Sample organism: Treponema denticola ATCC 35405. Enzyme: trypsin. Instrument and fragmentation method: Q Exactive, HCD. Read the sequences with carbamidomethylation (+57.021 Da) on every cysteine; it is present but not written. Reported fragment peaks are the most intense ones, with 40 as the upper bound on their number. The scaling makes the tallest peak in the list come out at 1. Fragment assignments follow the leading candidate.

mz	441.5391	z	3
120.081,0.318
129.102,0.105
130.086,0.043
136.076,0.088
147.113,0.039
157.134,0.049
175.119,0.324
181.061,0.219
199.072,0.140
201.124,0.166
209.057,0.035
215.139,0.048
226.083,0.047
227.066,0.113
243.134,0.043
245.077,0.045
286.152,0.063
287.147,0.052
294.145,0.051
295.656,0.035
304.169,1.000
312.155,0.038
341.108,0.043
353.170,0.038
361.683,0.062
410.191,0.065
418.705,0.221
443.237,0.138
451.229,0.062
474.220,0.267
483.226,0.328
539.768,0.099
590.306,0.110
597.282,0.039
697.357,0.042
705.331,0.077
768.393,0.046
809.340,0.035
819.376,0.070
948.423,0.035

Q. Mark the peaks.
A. y4++ at 304.169, y7++ at 483.226, y1 at 175.119, immonium F at 120.081, y7-H2O++ at 474.220, y6++ at 418.705, y3-NH3 at 443.237, b2-H2O at 227.066, y4-NH3 at 590.306, y8++ at 539.768, y5-NH3 at 705.331, y6-NH3 at 819.376, y6-NH3++ at 410.191, y2-H2O at 286.152, y5++ at 361.683, int(IE-CO) at 215.139, b2 at 245.077, int(IE) at 243.134, y9++ at 597.282, y5-NH3++ at 353.170, y4-NH3++ at 295.656, y7-NH3 at 948.423

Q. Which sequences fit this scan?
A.
  EDIENDFRER (high, 99%)

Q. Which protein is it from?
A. Nucleotidyl transferase domain-containing protein (TDE_0603, Q73Q41), residues 54 to 63.